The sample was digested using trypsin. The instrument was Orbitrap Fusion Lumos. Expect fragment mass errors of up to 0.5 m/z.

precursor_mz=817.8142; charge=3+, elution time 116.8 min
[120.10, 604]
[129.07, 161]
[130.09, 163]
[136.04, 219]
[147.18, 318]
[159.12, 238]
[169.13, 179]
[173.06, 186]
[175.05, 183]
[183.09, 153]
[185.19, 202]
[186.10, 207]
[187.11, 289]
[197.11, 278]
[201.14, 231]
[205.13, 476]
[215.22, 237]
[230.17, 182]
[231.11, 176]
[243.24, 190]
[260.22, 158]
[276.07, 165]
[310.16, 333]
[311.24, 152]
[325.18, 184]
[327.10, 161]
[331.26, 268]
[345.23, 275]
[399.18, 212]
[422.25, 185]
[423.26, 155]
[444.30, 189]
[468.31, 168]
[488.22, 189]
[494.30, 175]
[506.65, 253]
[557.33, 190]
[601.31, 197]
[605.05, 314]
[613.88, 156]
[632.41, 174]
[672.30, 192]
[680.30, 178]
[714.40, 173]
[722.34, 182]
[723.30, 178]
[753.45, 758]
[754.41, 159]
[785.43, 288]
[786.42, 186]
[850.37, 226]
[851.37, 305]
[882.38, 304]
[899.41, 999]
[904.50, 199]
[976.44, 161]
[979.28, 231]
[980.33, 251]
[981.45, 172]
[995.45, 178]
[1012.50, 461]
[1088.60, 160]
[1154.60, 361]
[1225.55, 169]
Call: IPVQYLANLLTAGDTQPVLLALK
Estimated probability: 99%
Mods: none
Formula: C114H191N27O32
Theoretical neutral mass: 2450.4148 Da
Precursor error: +2.4 ppm
Matched intensity: 43%
Bond coverage: 14 of 22
Neutral mass: 2450.421 Da
Peak assignments: 147.18 = y1; 260.22 = y2; 331.26 = y3; 444.30 = y4; 557.33 = y5; 753.45 = y7; 1154.60 = y11; 1225.55 = y12; 310.16 = b3; 601.31 = b5; 714.40 = b6; 785.43 = b7; 899.41 = b8; 1012.50 = b9; 850.37 = b16 2+; 129.07 = y1-H2O; 882.38 = b8-NH3; 605.05 = b11-H2O 2+; 183.09 = a2; 995.45 = b9-NH3 or b19-H2O 2+; 136.04 = immonium Y; 754.41 = y7 M+1; 786.42 = b7 M+1